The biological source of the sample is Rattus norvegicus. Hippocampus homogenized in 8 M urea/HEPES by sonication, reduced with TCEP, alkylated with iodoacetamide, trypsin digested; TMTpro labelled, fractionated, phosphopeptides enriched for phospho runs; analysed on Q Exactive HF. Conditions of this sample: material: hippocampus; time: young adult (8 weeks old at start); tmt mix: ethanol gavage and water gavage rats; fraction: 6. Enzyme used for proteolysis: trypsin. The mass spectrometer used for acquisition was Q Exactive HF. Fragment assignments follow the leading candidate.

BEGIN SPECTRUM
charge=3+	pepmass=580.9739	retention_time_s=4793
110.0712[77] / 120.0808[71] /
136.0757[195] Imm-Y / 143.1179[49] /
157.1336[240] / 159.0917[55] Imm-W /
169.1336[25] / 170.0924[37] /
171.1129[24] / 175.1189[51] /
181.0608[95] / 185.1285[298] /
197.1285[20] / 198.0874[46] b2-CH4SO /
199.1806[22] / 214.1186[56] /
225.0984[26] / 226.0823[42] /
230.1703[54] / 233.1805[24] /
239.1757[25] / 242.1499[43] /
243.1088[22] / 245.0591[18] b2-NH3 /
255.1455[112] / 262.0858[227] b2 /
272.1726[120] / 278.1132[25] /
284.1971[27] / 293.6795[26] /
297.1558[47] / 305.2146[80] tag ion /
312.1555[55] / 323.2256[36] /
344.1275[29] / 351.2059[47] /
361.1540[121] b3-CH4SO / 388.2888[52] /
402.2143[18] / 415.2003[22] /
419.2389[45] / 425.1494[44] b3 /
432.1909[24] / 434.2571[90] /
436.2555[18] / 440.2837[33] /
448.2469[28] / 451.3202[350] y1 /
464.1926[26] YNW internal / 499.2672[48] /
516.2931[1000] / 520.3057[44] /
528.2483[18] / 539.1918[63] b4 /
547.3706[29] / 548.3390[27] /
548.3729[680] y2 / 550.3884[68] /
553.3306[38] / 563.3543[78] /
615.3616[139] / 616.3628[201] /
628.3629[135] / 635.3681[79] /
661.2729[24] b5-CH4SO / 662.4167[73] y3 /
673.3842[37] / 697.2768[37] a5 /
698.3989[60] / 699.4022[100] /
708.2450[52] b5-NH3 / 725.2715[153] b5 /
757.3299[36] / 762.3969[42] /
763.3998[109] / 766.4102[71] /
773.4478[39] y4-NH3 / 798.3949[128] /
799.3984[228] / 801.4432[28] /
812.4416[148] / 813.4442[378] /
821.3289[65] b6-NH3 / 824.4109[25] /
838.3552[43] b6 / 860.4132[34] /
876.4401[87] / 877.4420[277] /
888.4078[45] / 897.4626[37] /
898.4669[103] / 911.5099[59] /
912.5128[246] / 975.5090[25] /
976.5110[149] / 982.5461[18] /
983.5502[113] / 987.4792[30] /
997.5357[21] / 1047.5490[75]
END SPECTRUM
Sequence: NM(ox)YNWLLQNPK(tmtpro), 99%
Mods: oxidation on M2 and a TMTpro tag on K11
Elemental formula: C73[13C]7H122N18[15N]2O21S
Calculated mass: 1739.8990 Da
Precursor error: +0.5 ppm
Intensity explained: 26%
Backbone bonds with an ion: 8 of 10
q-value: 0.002
Protein match: Auxilin (Dnajc6, A0A8I6AMT9)
Taxon: Rattus norvegicus